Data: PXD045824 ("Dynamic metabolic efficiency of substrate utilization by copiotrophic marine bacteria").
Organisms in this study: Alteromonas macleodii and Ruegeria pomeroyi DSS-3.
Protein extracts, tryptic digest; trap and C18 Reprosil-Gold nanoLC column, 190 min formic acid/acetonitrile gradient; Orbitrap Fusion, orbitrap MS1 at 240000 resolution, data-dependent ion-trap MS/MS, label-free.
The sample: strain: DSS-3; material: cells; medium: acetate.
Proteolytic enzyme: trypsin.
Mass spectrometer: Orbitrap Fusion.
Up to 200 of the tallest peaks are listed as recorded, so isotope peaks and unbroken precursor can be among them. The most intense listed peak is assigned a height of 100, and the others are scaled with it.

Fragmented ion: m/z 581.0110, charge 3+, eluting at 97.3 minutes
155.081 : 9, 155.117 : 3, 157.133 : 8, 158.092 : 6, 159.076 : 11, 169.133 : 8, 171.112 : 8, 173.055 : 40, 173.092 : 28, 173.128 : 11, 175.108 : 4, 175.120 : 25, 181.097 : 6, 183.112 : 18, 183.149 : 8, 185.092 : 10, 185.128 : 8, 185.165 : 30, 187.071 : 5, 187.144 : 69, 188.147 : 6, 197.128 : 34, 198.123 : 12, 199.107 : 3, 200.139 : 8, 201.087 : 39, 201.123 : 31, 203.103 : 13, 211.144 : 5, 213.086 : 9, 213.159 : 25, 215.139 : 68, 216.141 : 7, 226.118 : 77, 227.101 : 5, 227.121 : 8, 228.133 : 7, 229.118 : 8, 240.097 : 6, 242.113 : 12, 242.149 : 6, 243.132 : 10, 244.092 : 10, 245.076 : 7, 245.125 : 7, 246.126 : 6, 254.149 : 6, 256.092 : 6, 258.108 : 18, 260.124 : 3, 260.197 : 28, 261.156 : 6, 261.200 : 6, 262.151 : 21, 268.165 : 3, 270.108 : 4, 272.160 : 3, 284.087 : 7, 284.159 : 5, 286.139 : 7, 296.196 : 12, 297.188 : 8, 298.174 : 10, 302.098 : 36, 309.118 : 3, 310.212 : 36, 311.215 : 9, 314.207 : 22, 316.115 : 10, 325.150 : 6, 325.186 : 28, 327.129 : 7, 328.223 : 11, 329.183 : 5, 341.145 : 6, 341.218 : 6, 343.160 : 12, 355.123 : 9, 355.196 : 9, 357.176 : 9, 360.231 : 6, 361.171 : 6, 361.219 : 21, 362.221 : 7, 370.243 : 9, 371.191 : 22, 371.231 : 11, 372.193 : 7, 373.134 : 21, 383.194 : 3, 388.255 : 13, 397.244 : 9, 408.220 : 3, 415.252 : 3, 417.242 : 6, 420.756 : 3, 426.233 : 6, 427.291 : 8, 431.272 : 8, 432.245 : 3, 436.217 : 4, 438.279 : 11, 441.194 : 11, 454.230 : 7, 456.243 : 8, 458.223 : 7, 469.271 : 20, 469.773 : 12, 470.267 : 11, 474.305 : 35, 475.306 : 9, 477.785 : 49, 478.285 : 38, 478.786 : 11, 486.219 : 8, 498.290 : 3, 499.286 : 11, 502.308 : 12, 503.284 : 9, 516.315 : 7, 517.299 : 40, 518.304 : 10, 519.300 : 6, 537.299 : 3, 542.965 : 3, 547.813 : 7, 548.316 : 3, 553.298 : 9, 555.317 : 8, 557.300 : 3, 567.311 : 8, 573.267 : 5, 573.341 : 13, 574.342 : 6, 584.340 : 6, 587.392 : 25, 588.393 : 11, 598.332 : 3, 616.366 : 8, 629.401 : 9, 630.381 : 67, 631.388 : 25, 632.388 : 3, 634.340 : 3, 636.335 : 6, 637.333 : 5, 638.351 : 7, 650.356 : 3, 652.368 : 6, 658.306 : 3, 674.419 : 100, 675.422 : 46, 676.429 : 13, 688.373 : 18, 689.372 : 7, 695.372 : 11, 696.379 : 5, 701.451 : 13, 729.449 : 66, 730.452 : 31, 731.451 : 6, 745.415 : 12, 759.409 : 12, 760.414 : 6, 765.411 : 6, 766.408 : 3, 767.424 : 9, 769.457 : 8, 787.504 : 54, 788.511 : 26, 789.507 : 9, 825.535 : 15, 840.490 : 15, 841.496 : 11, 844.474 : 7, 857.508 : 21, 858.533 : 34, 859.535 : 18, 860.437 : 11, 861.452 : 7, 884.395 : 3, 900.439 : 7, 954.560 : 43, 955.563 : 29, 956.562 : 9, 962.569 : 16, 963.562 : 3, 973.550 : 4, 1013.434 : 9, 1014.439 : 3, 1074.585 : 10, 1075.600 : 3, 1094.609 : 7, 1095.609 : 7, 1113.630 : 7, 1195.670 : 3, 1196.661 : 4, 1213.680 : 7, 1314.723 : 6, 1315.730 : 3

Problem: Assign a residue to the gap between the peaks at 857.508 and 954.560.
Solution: The distance between the peaks is 97.052, which fits the residue mass of proline (P), 97.053.

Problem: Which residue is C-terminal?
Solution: K, that is, lysine.

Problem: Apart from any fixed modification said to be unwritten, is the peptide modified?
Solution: Negative.

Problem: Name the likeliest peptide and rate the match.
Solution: ITIVTTGTPQVIEQIK
P(correct): 0.90
Other possibilities: none found

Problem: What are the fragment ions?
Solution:
187.14,a2
188.15,a2 isotope
197.13,b2-H2O
215.14,b2
216.14,b2 isotope
242.11,internal-TTG-H2O
260.12,internal-TTG
260.20,y2
261.20,y2 isotope
296.20,internal-TIV-H2O
310.21,b3-H2O
311.22,b3-H2O isotope
314.21,internal-TIV
325.19,internal-PQV
328.22,b3
341.22,internal-QVI
357.18,internal-TGTP
361.17,internal-TTGT
370.24,y3-H2O
371.19,internal-IEQ
371.23,y3-NH3
372.19,internal-IEQ isotope
388.26,y3
415.25,internal-TIVT
426.23,internal-TPQV
427.29,b4
469.27,y8-NH3^2+
469.77,y8-NH3^2+ isotope
477.79,y8^2+
478.29,y8^2+ isotope
478.79,y8^2+ 2nd isotope
499.29,y4-H2O
517.30,y4
518.30,y4 isotope
519.30,y9-H2O^2+
547.81,y10-H2O^2+
548.32,y10-H2O^2+ isotope
567.31,internal-PQVIE
598.33,y11-H2O^2+
630.38,y5
631.39,y5 isotope
632.39,y5 2nd isotope
695.37,internal-PQVIEQ
696.38,internal-PQVIEQ isotope
729.45,y6
730.45,y6 isotope
731.45,y6 2nd isotope
857.51,y7
954.56,y8
955.56,y8 isotope
956.56,y8 2nd isotope
1094.61,b11-NH3
1095.61,y10-NH3
1195.67,y11-H2O
1196.66,y11-NH3
1213.68,y11
1314.72,y12
1315.73,y12 isotope
Probably mixed in: GDEALSLLVSR (2+, m/z 580.32): b2 173.06, y1 175.12, y2 262.15, b3 302.10, y3 361.22, b4 373.13, y4 474.31, b5 486.22, y6 674.42, y7 787.50